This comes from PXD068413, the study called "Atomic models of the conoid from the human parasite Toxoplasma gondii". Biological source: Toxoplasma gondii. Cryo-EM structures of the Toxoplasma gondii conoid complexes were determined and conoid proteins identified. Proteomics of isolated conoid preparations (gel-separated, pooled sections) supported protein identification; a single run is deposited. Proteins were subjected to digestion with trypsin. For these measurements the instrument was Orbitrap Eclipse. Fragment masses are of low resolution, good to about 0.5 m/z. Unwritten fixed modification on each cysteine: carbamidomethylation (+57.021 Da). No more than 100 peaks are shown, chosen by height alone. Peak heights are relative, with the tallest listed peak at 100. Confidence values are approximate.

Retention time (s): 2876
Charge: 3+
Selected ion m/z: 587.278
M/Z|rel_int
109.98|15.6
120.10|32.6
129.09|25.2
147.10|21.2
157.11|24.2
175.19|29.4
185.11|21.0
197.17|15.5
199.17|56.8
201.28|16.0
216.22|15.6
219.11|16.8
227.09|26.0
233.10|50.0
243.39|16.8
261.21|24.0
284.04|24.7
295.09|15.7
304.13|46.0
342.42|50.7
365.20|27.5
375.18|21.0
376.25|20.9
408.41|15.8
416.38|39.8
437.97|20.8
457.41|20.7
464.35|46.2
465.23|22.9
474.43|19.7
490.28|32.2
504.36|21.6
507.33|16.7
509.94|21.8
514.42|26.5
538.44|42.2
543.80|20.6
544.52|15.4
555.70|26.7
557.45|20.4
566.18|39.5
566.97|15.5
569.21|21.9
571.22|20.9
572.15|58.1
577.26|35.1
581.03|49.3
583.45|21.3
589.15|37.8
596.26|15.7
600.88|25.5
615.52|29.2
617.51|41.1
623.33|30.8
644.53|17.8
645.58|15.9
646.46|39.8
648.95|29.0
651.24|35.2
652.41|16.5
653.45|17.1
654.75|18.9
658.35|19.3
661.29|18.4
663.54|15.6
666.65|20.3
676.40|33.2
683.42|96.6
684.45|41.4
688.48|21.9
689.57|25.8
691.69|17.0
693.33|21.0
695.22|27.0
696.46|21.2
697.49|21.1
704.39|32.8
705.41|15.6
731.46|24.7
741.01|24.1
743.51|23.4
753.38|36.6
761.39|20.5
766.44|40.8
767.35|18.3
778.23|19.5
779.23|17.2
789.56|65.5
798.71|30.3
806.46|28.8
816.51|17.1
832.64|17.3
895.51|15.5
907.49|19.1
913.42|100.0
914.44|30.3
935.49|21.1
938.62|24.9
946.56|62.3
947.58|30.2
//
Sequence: RFGLDGCETM(+15.99)IVAM(+15.99)K
Est. probability: 0.99
Formula: C73H122N20O24S3; Intensity explained: 13%; Backbone bonds with an ion: 8 of 14; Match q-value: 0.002; From protein: 2-oxoglutarate dehydrogenase, mitochondrial (TGME49_244200, S8F732); Organism: Toxoplasma gondii; Measured neutral mass: 1758.812 Da
Explained peaks:
  120.10 immonium F
  129.09 a1 or y1-H2O
  147.10 y1
  304.13 b2
  365.20 y3
  464.35 y4
  571.22 b5-H2O
  577.26 y5
  646.46 b6
  648.95 b11²⁺
  806.46 b7
  935.49 b8